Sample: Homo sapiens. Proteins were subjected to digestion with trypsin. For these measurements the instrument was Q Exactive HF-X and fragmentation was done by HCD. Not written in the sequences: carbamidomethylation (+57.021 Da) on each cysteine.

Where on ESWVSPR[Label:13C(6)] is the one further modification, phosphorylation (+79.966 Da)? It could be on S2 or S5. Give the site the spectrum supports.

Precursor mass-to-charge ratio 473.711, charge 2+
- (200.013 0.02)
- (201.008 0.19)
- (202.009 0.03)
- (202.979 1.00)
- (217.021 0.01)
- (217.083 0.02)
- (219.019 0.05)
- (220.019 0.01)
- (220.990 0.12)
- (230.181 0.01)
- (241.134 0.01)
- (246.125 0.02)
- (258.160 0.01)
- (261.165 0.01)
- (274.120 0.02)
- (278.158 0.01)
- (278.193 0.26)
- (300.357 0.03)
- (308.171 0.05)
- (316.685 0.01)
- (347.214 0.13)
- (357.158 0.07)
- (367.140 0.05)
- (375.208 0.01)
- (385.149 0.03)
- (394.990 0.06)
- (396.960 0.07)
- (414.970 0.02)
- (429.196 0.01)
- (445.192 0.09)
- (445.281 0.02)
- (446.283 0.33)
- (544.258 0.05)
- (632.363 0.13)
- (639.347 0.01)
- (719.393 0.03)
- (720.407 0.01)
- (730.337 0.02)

The site is S5, and the peptide is written ESWVS[Phospho]PR[Label:13C(6)]. Looking at y3+ at 445.192, y4+ at 544.258 and y5+ at 730.337, the match is with S5, not with S2.

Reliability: 0.99
Ion assignments:
ion	m/z
b2+	217.083
y2-NH3+	261.165
y2+	278.193
y5-H3PO4++	316.685
y3-H3PO4+	347.214
y5-NH3++	357.158
b3-H2O+	385.149
y3+	445.192
y4-H3PO4+	446.283
y4+	544.258
y5-H3PO4+	632.363
y6-H3PO4+	719.393
y5+	730.337